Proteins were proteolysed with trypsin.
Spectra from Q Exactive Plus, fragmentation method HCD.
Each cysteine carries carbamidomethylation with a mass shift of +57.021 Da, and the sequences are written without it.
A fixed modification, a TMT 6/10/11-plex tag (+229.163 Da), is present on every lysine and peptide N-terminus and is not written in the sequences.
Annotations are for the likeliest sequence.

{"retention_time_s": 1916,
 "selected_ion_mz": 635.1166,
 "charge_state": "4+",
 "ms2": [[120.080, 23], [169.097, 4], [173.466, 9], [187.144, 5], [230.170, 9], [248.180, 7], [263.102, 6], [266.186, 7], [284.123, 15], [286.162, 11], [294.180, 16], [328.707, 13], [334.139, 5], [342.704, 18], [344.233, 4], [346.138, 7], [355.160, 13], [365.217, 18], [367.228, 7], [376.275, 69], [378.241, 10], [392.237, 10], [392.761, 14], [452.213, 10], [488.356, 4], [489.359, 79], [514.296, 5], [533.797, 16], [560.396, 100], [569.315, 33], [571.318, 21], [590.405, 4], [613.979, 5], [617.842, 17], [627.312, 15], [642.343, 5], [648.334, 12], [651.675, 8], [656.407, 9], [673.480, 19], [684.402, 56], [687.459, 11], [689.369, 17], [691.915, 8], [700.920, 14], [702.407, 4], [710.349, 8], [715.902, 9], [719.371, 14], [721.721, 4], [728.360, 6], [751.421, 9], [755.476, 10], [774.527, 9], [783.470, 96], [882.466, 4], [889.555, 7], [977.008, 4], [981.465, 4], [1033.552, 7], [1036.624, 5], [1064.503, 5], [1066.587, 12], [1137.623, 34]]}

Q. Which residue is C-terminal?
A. It is lysine (K).

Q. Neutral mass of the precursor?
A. M = (m/z − 1.00728) × 4 = 2536.437 Da.

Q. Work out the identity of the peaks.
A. 376.28: y(1) +K, 489.36: y(2) +I, 560.40: y(3) +A, 673.48: y(4) +L, 774.53: y(5) +T, 889.56: y(6) +D, 1036.62: y(7) +F, 700.92: y(11)++, 367.23: b(1) +H, 514.30: b(2) +F, 571.32: b(3) +G, 286.16: b(3)++, 684.40: b(4) +L, 342.70: b(4)++, 783.47: b(5) +V, 392.24: b(5)++, 1066.59: b(8) +PAD, 533.80: b(8)++, 1137.62: b(9) +A, 569.32: b(9)++, 617.84: b(10)++ +P, 715.90: b(12)++ +PV, 751.42: b(13)++ +A, 882.47: b(15)++ +FD, 691.92: y(11)-H2O++, 656.41: a(4), 755.48: a(5), 169.10: int(PA), 263.10: int(FD), 284.12: int(PAD), 294.18: int(PPV), 334.14: int(AFD), 355.16: int(PADA), 365.22: int(APPV), 452.21: int(PADAP), 627.31: int(PPVAFD), 120.08: imm F, 230.17: tag ion

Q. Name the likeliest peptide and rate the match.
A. HFGLVPADAPPVAFDTLAIK
Estimated confidence: 99%

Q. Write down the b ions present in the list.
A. b1, b2, b3, b4, b5, b8, b9, b10, b12, b13 and b15.

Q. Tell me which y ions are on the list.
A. y1, y2, y3, y4, y5, y6, y7 and y11.

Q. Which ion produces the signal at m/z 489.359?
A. m/z 489.359 is due to y(2), that is, the last 2 residues (IK), charge 1+.